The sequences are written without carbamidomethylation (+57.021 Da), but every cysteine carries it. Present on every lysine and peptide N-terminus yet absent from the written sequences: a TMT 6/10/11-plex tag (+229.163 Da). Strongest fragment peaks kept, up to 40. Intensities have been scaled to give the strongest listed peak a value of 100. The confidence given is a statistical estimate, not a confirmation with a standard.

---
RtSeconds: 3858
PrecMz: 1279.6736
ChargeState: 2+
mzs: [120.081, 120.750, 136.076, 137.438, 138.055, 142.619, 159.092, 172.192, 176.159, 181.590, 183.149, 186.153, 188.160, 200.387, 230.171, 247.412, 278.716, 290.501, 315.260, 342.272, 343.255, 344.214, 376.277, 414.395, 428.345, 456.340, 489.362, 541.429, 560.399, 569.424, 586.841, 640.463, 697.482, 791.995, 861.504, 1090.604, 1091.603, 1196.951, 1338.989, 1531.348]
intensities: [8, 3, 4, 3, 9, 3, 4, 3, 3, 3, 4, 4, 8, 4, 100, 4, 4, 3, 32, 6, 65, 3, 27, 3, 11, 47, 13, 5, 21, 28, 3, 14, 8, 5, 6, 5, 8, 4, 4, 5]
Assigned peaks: 376.277 = y1; 489.362 = y2; 560.399 = y3; 861.504 = y5; 343.255 = b1; 456.340 = b2; 569.424 = b3; 640.463 = b4; 697.482 = b5; 1090.604 = b8; 315.260 = a1; 428.345 = a2; 541.429 = a3; 120.081 = imm F; 136.076 = imm Y; 159.092 = imm W; 230.171 = intact tag
Assignment: LLLAGYDDFNCSVWDALK
Estimated confidence: 99%
Molecular formula: C112[13C]8H182N24[15N]2O33S; Calculated mass: 2557.3292 Da; Mass error: +1.3 ppm; Bond coverage: 10 of 17; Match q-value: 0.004; Protein: Guanine nucleotide-binding protein subunit beta-4 (Gnb4, O35353); Location: 284-301; Species: Rattus norvegicus; Measured neutral mass: 2557.333 Da; Residues whose order the peaks leave open: Y6-D8, F9-V13, W14-D15

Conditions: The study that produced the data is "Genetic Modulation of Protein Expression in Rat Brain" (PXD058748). The material is from Rattus norvegicus. Sample details: material: whole brain. The peptides come from proteins digested with trypsin. Mass spectrometer Orbitrap Fusion, fragmentation HCD.